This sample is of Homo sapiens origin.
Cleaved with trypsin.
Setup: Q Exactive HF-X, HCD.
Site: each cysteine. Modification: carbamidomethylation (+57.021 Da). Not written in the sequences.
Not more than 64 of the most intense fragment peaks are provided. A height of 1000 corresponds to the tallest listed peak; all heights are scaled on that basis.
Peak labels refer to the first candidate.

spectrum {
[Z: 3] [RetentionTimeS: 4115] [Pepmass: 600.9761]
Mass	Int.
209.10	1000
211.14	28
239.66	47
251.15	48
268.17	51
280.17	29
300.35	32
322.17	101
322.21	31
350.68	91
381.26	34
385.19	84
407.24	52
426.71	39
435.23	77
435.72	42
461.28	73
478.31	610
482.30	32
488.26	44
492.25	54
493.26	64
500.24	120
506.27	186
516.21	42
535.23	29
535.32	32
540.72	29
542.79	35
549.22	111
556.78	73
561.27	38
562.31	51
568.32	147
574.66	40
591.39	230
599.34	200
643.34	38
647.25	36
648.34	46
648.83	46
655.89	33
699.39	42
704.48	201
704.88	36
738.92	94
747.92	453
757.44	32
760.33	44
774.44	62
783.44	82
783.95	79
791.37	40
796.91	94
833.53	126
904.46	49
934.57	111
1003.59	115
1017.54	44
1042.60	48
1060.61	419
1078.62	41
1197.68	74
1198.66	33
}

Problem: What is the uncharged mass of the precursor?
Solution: Computed: 1799.906 Da. Method: (m/z − 1.00728) × 3.

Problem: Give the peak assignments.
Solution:
mz,ion
209.10,b_2
211.14,internal LP
239.66,y_4^2+
251.15,internal LH
268.17,y_2
322.17,b_6^2+
350.68,b_7^2+
381.26,y_3
385.19,b_8-H3PO4^2+
435.23,internal PSLH
435.72,b_9-H3PO4^2+
461.28,y_4-NH3
478.31,y_4
488.26,b_5-H2O
500.24,b_10-H3PO4^2+
506.27,b_5
549.22,b_10^2+
556.78,b_11-H3PO4^2+
568.32,parent-H3PO4^3+
591.39,y_5
599.34,y_11-H3PO4^2+
643.34,b_6
655.89,y_12-H3PO4^2+
699.39,y_13-H3PO4^2+
704.48,y_6
747.92,y_14-H3PO4^2+
783.44,y_15-H3PO4^2+
796.91,y_14^2+
833.53,y_7
934.57,y_8
1003.59,y_9-H3PO4
1060.61,y_10-H3PO4
1197.68,y_11-H3PO4

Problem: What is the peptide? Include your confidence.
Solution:
1. HAPSLHGS[Phospho]TELLPLSR[Label:13C(6)], 98%

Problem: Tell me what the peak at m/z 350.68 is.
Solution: The peak at m/z 350.68 is the ion b_7^2+, which here means the first 7 residues (HAPSLHG), charge 2+.